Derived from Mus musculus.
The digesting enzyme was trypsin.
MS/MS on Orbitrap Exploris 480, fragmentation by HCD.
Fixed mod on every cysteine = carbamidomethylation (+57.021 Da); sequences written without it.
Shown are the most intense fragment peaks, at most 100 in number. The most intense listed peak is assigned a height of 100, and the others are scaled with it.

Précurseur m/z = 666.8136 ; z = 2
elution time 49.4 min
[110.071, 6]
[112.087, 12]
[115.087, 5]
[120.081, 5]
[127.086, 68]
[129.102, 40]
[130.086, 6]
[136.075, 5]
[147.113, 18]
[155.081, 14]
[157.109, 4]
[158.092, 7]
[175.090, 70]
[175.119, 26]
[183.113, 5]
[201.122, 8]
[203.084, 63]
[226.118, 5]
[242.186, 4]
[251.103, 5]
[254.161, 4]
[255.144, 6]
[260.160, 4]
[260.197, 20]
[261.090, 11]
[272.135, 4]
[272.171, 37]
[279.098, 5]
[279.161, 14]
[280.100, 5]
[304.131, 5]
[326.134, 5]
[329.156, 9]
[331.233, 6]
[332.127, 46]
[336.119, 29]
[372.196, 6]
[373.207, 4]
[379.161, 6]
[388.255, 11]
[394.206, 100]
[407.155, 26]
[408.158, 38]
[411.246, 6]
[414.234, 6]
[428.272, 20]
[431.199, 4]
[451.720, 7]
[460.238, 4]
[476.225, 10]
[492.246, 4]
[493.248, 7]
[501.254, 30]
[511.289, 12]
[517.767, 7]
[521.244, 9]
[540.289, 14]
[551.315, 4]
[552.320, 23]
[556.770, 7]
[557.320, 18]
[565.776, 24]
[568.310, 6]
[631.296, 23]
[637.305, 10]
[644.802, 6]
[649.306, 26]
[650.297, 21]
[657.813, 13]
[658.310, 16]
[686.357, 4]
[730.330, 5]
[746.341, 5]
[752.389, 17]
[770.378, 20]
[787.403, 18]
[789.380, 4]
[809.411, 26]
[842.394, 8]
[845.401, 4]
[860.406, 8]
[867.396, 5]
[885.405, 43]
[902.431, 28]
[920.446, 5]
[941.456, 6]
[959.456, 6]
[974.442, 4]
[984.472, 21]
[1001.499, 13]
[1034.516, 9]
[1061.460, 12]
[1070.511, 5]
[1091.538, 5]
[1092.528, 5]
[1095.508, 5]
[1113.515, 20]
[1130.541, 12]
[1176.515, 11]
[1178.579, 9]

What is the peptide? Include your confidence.
- AMEVDTEERPR	99%

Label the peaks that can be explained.
- 112.087: imm. R-NH3
- 157.109: y1-H2O
- 158.092: y1-NH3
- 175.090: a2
- 175.119: y1
- 203.084: b2
- 254.161: y2-H2O
- 255.144: y2-NH3
- 261.090: internal ME
- 272.171: y2
- 304.131: a3
- 332.127: b3
- 394.206: y6(2+)
- 411.246: y3-NH3
- 428.272: y3
- 431.199: b4
- 451.720: y7(2+)
- 492.246: y8-H2O(2+)
- 501.254: y8(2+)
- 540.289: y4-NH3
- 556.770: y9-H2O(2+)
- 557.320: y4
- 565.776: y9(2+)
- 631.296: y10(2+)
- 657.813: precursor-H2O(2+)
- 658.310: precursor-H2O(2+)+i
- 686.357: y5
- 770.378: y6-NH3
- 787.403: y6
- 885.405: y7-NH3
- 902.431: y7
- 984.472: y8-NH3
- 1001.499: y8
- 1061.460: b9
- 1113.515: y9-NH3
- 1130.541: y9

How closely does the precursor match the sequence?
The error is -1.0 ppm relative to the theoretical m/z of 666.8143.

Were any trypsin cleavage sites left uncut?
Count: 0.

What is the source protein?
Nucleolar protein 16 (Nop16, Q9CPT5), residues 75 to 85.

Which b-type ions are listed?
b2, b3, b4 and b9.